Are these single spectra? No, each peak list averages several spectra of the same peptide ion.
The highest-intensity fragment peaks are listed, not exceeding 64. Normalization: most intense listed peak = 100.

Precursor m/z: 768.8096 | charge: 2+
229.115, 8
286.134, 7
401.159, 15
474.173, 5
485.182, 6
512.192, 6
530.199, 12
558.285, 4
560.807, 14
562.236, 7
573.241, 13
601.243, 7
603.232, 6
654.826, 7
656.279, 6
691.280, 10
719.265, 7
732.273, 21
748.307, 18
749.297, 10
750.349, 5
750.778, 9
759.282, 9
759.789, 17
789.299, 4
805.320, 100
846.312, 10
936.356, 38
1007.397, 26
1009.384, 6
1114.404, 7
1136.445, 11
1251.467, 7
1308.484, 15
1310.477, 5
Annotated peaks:
* 562.236 = y4
* 691.280 = y5
* 748.307 = y6
* 805.320 = y7
* 936.356 = y8
* 1007.397 = y9
* 1136.445 = y10
* 1251.467 = y11
* 1308.484 = y12
* 719.265 = y13(2+)
* 229.115 = b2
* 286.134 = b3
* 401.159 = b4
* 530.199 = b5
* 601.243 = b6
* 732.273 = b7
* 789.299 = b8
* 846.312 = b9
* 512.192 = b5-18
* 573.241 = a6
* 759.789 = p-18(2+)
Peptide: VEGDEAMGGEEEER (99%)
PTMs: none
Molecular formula: C59H93N17O29S
Share of listed intensity explained: 78%

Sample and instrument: The sample analysed here came from Zea mays. Fragmentation used: CID.